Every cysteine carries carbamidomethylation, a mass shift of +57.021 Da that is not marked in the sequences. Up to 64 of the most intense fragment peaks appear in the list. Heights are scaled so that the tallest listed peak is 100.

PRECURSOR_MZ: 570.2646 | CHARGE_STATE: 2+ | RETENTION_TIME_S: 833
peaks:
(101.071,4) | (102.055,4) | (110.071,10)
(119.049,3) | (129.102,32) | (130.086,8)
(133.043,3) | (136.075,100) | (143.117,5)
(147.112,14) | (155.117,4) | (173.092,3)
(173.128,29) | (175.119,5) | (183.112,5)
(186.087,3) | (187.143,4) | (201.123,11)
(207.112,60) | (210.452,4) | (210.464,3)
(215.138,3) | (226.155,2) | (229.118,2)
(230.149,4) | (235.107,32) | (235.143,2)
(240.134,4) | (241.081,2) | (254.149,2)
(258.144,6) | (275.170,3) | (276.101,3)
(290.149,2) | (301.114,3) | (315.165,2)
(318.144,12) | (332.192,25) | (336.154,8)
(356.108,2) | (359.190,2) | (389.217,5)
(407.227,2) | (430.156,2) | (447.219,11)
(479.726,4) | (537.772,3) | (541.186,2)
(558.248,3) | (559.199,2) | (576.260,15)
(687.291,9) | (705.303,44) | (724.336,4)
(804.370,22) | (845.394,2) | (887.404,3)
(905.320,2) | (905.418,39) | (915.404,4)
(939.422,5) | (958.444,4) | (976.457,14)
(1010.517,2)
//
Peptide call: YATVEQ[+0.9840]DGQK
Chance of being right: 99%
Lower-ranked matches: -
Calculated monoisotopic mass: 1138.5142 Da; Precursor mass error: +0.4 ppm; Explained intensity: 84%; Measured neutral mass: 1138.515 Da; Order not shown by the fragments: none
Fragment matches:
101.071	immonium Q
102.055	immonium E
129.102	y1-H2O
130.086	y1-NH3
136.075	immonium Y
147.112	y1
173.092	internal-AT
173.128	internal-TV-CO
183.112	internal-TV-H2O
186.087	internal-GQ
201.123	internal-TV
207.112	a2
229.118	internal-VE
235.107	b2
258.144	y2-NH3
275.170	y2
301.114	internal-DGQ
315.165	y3-NH3
318.144	b3-H2O
332.192	y3
336.154	b3
430.156	internal-Q[+0.9840]DGQ
447.219	y4
479.726	y9-H2O²⁺
558.248	y5-H2O
576.260	y5
687.291	y6-H2O
705.303	y6
804.370	y7
887.404	y8-H2O
905.418	y8
958.444	y9-H2O
976.457	y9

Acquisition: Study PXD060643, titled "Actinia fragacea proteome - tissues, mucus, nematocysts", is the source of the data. Biological source: Actinia fragacea. For digestion, trypsin was used. Acquisition instrument: Q Exactive HF.